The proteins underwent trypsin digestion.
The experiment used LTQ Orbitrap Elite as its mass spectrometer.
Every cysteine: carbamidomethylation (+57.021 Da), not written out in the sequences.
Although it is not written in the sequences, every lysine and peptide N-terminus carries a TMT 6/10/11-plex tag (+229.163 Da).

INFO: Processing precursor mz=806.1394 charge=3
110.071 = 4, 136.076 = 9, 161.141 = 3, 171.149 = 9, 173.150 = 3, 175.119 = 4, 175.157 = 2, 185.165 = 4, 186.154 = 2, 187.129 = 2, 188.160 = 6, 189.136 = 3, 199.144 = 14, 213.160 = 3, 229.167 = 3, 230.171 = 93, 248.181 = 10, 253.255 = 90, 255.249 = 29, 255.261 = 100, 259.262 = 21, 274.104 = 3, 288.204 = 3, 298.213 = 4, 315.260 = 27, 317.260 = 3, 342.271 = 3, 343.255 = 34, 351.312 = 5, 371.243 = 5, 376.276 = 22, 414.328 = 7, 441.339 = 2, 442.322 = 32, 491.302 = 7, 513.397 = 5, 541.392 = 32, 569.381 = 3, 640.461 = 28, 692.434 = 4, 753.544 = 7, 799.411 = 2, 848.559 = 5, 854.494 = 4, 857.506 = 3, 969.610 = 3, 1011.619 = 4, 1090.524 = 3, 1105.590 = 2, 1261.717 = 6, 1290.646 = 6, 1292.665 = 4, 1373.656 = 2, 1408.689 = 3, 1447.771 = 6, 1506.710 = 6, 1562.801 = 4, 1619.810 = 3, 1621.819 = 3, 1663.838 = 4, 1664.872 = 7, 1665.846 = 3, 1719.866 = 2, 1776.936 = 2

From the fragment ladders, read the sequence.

With m/z 806.1394 and charge 3+, the precursor has a neutral mass of 2415.396 Da.

y series | from C-terminus | start H2O + H+ (19.018):
y1 376.276: +357.258 = K(+229.16)
y2 491.302: +115.026 = D
y3 848.559: +357.257 = K(+229.16)
y4 1011.619: +163.060 = Y
y6 1261.717: +250.098 = possibly S + Y
y8 1447.771: +186.054 = possibly A + D, or E + G
y9 1562.801: +115.030 = D
y10 1663.838: +101.037 = T
y11 1776.936: +113.098 = L/I
Delta mass, final y ion to intact peptide (MH+): 639.47 = unidentified residues

The b ladder begins at 1.007 (a proton) and is read from the N-terminus:
b1 343.255: +342.248 = L/I with the terminal +229.16
b2 442.322: +99.067 = V
b3 541.392: +99.070 = V
b4 640.461: +99.069 = V
b5 753.544: +113.083 = L/I
b7 969.610: +216.066 = possibly D + T, or E + S

That gives LVVVLTD(186.054 Da)(250.098 Da)YKDK; these steps do not settle the rest. I and L are not distinguished.

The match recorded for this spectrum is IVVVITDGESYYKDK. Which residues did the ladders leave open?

Gap 186.054 -> GE (186.064)
Gap 250.098 -> SY (250.095)
Its calculated mass is 2415.387 Da, and the precursor gives 2415.396.

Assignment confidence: high
Fragment ions: 230.171 whole tag; 343.255 b1; 442.322 b2; 541.392 b3; 640.461 b4; 315.260 a1; 376.276 y1; 136.076 imm. Y; 753.544 b5; 414.328 a2; 491.302 y2; 1447.771 y8; 1261.717 y6; 513.397 a3; 848.559 y3; 1562.801 y9; 1663.838 y10; 1011.619 y4; 298.213 VVV internal; 274.104 TDG internal; 969.610 b7; 1776.936 y11